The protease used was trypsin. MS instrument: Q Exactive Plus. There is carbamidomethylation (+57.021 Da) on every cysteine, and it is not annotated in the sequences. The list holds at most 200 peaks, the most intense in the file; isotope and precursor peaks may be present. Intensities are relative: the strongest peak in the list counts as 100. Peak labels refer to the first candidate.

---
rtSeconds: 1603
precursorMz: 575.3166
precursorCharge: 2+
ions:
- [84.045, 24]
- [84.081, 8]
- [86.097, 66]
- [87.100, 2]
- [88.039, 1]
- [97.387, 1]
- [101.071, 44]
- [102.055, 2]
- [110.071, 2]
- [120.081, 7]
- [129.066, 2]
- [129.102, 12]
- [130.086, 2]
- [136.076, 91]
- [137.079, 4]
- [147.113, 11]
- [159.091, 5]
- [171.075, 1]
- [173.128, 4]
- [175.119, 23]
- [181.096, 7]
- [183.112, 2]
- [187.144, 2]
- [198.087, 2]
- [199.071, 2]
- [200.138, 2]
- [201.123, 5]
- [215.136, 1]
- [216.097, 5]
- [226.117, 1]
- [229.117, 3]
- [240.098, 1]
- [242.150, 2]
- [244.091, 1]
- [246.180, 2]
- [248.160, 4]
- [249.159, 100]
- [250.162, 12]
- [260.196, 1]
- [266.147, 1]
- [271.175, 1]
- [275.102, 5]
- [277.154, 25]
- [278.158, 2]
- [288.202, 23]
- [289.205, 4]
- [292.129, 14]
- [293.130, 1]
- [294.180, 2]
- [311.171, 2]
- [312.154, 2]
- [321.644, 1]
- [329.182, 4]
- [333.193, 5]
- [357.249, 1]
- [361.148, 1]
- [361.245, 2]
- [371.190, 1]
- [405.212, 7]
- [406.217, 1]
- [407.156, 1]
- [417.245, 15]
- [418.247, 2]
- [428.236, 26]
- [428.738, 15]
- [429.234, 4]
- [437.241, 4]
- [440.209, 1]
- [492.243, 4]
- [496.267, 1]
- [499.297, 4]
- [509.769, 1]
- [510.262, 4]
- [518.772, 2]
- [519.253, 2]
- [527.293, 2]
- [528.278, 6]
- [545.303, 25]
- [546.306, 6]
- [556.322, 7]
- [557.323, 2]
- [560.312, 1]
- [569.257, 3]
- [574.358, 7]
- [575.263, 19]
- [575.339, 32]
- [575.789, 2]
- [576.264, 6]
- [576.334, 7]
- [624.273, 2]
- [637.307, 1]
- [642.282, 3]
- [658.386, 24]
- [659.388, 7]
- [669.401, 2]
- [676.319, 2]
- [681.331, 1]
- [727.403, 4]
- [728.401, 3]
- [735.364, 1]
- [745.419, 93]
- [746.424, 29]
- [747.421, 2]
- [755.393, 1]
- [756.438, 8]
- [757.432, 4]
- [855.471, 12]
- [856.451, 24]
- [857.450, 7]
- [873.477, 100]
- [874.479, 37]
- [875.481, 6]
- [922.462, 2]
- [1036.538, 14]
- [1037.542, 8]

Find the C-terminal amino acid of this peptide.
Arginine, i.e. R.

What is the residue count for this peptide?
Length: 9 residues.

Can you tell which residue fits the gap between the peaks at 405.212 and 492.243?
The residue matching the gap of 87.031 is serine (S), residue mass 87.032.

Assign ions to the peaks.
imm(E-H2O) 84.05 | imm(L/I) 86.10 | imm(L/I) isotope 87.10 | imm(Q) 101.07 | imm(E) 102.06 | imm(Y) 136.08 | imm(Y) isotope 137.08 | int SL-CO 173.13 | y1 175.12 | int SL-H2O 183.11 | int QS-H2O 198.09 | int SL 201.12 | int QS 216.10 | int LQ 242.15 | a2 249.16 | a2 isotope 250.16 | y2-NH3 271.18 | b2 277.15 | b2 isotope 278.16 | y2 288.20 | y2 isotope 289.21 | int YQ 292.13 | int YQ isotope 293.13 | int QSL-H2O 311.17 | int QSL 329.18 | int LQE 371.19 | b3 405.21 | b3 isotope 406.22 | y3 417.25 | y3 isotope 418.25 | y7-H2O++ 428.24 | y7-H2O++ isotope 428.74 | y7++ 437.24 | b4 492.24 | y8-H2O++ 509.77 | y8-NH3++ 510.26 | y8++ 518.77 | y4-H2O 527.29 | y4-NH3 528.28 | y4 545.30 | y4 isotope 546.31 | y5 658.39 | y5 isotope 659.39 | y6-H2O 727.40 | y6-H2O isotope 728.40 | y6 745.42 | y6 isotope 746.42 | y6 2nd isotope 747.42 | y7-H2O 855.47 | y7-NH3 856.45 | y7-NH3 isotope 857.45 | y7 873.48 | y7 isotope 874.48 | y7 2nd isotope 875.48 | y8 1036.54 | y8 isotope 1037.54

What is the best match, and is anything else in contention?
LYQSLQEIR
Conf.: near certain, 99%
Likely co-fragmented peptide: QQQEQVQVSLGPQVR (3+), giving y4 499.30 | y5 556.32 | b5 642.28 | y6 669.40 | y7 756.44